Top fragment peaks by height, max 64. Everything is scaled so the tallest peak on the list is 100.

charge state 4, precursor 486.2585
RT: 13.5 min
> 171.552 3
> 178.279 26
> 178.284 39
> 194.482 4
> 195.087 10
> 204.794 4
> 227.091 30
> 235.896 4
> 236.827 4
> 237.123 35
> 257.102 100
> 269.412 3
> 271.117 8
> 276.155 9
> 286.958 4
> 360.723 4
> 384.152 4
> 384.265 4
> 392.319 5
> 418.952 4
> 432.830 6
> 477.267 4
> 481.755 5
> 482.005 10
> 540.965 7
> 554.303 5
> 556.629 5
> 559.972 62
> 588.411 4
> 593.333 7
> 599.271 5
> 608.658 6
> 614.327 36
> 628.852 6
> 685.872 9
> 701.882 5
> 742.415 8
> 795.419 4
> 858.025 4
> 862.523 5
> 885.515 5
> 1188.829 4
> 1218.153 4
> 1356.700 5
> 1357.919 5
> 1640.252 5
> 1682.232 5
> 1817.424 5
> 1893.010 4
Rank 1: TYGHLNASVNPLRKDEK - 0.99
PTMs: none
Elemental formula: C84H136N26O27
Theoretical neutral mass: 1941.0068 Da
Fragment assignments:
> 171.552 3 = ?
> 178.279 26 = ?
> 178.284 39 = ?
> 194.482 4 = ?
> 195.087 10 = ?
> 204.794 4 = ?
> 227.091 30 = ?
> 235.896 4 = ?
> 236.827 4 = ?
> 237.123 35 = a2
> 257.102 100 = ?
> 269.412 3 = ?
> 271.117 8 = ?
> 276.155 9 = y2
> 286.958 4 = ?
> 360.723 4 = ?
> 384.152 4 = ?
> 384.265 4 = ?
> 392.319 5 = ?
> 418.952 4 = ?
> 432.830 6 = ?
> 477.267 4 = ?
> 481.755 5 = parent-H2O(4+)
> 482.005 10 = parent-NH3(4+)
> 540.965 7 = y14(3+)
> 554.303 5 = ?
> 556.629 5 = ?
> 559.972 62 = y15(3+)
> 588.411 4 = ?
> 593.333 7 = y10(2+)
> 599.271 5 = ?
> 608.658 6 = ?
> 614.327 36 = y16(3+)
> 628.852 6 = y11(2+)
> 685.872 9 = y12(2+)
> 701.882 5 = ?
> 742.415 8 = y13(2+)
> 795.419 4 = ?
> 858.025 4 = ?
> 862.523 5 = ?
> 885.515 5 = y7
> 1188.829 4 = ?
> 1218.153 4 = ?
> 1356.700 5 = ?
> 1357.919 5 = ?
> 1640.252 5 = ?
> 1682.232 5 = ?
> 1817.424 5 = ?
> 1893.010 4 = ?

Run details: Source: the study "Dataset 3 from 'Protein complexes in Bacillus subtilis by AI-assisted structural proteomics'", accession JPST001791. The analysed material came from Bacillus subtilis subsp. subtilis str. 168. Proteins were subjected to digestion with trypsin. Tandem mass spectra were obtained on Orbitrap Fusion Lumos.